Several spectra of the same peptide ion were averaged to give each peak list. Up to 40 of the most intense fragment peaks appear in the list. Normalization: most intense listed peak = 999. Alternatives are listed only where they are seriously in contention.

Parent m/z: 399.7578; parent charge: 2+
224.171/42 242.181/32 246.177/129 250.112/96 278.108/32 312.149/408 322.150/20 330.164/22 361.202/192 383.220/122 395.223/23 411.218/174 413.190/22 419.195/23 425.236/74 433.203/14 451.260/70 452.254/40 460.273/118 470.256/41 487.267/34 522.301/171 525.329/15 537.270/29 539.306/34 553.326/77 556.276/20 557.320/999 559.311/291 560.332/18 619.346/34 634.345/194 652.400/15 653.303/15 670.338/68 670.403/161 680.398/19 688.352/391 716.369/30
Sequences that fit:
- KLPVDVK (confident)
Molecular formula: C37H67N9O10
Annotation: b2-H2O at 224.171, b2 at 242.181, y2 at 246.177, PVD internal at 312.149, y3 at 361.202, PVDV internal at 411.218, LPVD internal at 425.236, y4 at 460.273, a5 at 525.329, y5-H2O at 539.306, b5 at 553.326, y5 at 557.320, y6 at 670.403

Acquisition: Origin (species): Zea mays. The peptide ions were fragmented by CID.